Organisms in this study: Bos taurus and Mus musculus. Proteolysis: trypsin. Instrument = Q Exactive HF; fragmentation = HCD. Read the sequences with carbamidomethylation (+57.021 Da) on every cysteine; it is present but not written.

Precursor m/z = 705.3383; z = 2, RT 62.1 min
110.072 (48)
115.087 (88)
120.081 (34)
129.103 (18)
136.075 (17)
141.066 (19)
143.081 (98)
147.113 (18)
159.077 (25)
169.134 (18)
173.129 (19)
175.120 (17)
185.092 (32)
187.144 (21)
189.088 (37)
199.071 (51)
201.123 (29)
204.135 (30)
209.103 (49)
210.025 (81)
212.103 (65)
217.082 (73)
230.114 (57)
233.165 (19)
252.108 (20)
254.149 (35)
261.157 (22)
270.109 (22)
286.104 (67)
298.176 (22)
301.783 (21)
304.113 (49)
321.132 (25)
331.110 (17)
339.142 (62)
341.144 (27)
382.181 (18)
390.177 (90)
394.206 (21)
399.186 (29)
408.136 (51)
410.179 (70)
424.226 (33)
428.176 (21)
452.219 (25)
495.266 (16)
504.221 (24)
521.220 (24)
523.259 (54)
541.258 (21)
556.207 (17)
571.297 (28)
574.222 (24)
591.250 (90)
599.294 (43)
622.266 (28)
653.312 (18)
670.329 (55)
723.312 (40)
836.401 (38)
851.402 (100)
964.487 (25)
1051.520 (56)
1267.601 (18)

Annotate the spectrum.
immonium H 110.072 | a2 115.087 | immonium F 120.081 | immonium Y 136.075 | b2 143.081 | b3-H2O 212.103 | b3 230.114 | int. SES-H2O 286.104 | int. SES 304.113 | int. SNH-H2O 321.132 | int. SNH 339.142 | b4-H2O 341.144 | y3 390.177 | int. SNHA 410.179 | b5-H2O 428.176 | y4 504.221 | b6-H2O 541.258 | y5-NH3 574.222 | y5 591.250 | y7 851.402 | y8 964.487 | y9 1051.520 | y11 1267.601

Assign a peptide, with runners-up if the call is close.
1. AASESLFISNHAY (prob. 0.99)